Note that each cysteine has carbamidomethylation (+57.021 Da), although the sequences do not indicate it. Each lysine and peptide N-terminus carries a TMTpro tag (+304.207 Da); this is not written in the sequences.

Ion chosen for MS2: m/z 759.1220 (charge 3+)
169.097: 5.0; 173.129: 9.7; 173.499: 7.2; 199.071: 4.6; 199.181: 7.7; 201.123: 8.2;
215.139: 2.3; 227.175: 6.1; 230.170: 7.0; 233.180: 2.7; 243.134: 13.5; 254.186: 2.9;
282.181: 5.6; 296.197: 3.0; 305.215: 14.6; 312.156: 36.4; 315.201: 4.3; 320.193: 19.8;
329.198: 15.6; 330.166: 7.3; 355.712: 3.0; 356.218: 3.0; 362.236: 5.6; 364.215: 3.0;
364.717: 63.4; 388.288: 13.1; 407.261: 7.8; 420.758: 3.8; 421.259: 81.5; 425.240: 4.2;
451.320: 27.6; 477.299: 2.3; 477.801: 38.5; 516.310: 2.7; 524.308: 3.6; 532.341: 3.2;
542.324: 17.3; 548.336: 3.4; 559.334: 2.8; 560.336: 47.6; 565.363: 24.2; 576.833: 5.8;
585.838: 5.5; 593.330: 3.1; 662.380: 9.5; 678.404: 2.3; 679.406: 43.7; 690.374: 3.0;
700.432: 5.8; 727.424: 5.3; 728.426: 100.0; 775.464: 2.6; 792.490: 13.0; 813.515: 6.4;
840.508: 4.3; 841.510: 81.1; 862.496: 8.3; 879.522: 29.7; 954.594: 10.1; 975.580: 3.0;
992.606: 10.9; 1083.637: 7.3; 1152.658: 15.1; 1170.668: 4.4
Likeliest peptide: GPTPAILESLISINNK (99%)
Calculated monoisotopic mass: 2274.3444 Da
Precursor mass error: -0.1 ppm
Bond coverage: 13 of 15
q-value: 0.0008
Source protein: Serine/threonine-protein kinase mTOR (Mtor, P42346)
Marked peaks:
169.097: 5.0 <PA internal>; 173.129: 9.7 <SL-CO internal>; 173.499: 7.2 <unassigned>; 199.071: 4.6 <unassigned>; 199.181: 7.7 <IL-CO internal>; 201.123: 8.2 <SL internal>;
215.139: 2.3 <LE-CO internal>; 227.175: 6.1 <IL internal>; 230.170: 7.0 <unassigned>; 233.180: 2.7 <unassigned>; 243.134: 13.5 <LE internal>; 254.186: 2.9 <unassigned>;
282.181: 5.6 <PAI internal>; 296.197: 3.0 <unassigned>; 305.215: 14.6 <tag ion>; 312.156: 36.4 <LES-H2O internal>; 315.201: 4.3 <unassigned>; 320.193: 19.8 <unassigned>;
329.198: 15.6 <unassigned>; 330.166: 7.3 <LES internal>; 355.712: 3.0 <unassigned>; 356.218: 3.0 <ILE internal>; 362.236: 5.6 <b1>; 364.215: 3.0 <unassigned>;
364.717: 63.4 <unassigned>; 388.288: 13.1 <unassigned>; 407.261: 7.8 <unassigned>; 420.758: 3.8 <unassigned>; 421.259: 81.5 <unassigned>; 425.240: 4.2 <unassigned>;
451.320: 27.6 <y1>; 477.299: 2.3 <unassigned>; 477.801: 38.5 <unassigned>; 516.310: 2.7 <unassigned>; 524.308: 3.6 <PAILE internal>; 532.341: 3.2 <a3>;
542.324: 17.3 <b3-H2O>; 548.336: 3.4 <y2-NH3>; 559.334: 2.8 <unassigned>; 560.336: 47.6 <b3>; 565.363: 24.2 <y2>; 576.833: 5.8 <unassigned>;
585.838: 5.5 <unassigned>; 593.330: 3.1 <unassigned>; 662.380: 9.5 <y3-NH3>; 678.404: 2.3 <unassigned>; 679.406: 43.7 <y3>; 690.374: 3.0 <unassigned>;
700.432: 5.8 <a5>; 727.424: 5.3 <unassigned>; 728.426: 100.0 <b5>; 775.464: 2.6 <y4-NH3>; 792.490: 13.0 <y4>; 813.515: 6.4 <a6>;
840.508: 4.3 <unassigned>; 841.510: 81.1 <b6>; 862.496: 8.3 <y5-NH3>; 879.522: 29.7 <y5>; 954.594: 10.1 <b7>; 975.580: 3.0 <y6-NH3>;
992.606: 10.9 <y6>; 1083.637: 7.3 <b8>; 1152.658: 15.1 <b9-H2O>; 1170.668: 4.4 <b9>

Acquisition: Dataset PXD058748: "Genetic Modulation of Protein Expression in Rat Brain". Taxonomy: Rattus norvegicus. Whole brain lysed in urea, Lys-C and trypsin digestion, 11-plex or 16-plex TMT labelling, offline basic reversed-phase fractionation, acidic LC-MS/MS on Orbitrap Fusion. Sample details: material: whole brain. Digestion enzyme: trypsin. For these measurements the instrument was Orbitrap Fusion and fragmentation was done by HCD.